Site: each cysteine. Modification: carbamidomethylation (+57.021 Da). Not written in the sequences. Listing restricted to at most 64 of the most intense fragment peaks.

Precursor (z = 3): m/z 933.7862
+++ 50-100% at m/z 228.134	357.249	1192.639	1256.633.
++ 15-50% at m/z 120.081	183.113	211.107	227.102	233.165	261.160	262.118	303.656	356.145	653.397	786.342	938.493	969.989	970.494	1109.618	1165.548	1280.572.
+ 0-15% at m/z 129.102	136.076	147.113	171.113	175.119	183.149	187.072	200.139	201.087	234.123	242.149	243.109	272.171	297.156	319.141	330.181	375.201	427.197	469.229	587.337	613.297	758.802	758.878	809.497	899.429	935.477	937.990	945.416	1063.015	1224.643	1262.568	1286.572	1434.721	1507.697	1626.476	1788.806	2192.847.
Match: LNFNGEGEPEELM[+15.9949]VDNWRPAQPLK
Match probability: 0.90
Modifications: oxidation on M13; Formula: C123H187N33O40S; Calculated monoisotopic mass: 2798.3334 Da; Share of listed intensity explained: 46%; Bond coverage: 10 of 23; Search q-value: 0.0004; Protein's organism: Homo sapiens
Peak assignments: {"120.081": "imm F", "129.102": "y1-H2O", "147.113": "y1", "200.139": "a2", "211.107": "b2-NH3", "228.134": "b2", "297.156": "internal PAQ", "319.141": "internal FNG", "356.145": "internal EPE", "357.249": "y3", "375.201": "b3", "469.229": "internal PEEL", "653.397": "y6", "809.497": "y7", "937.990": "y16-CH4SO++", "969.989": "y16++", "970.494": "y16++ iso1", "1063.015": "y18++", "1109.618": "y9", "1224.643": "y10"}

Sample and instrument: Experimental condition: material: SDS-PAGE gel band of immunoprecipitate; treatment: immunoprecipitation with monoclonal antibody; extract: antibody pull-down, in-gel digest. Proteins were cut into peptides with trypsin. MS/MS fragmentation: HCD.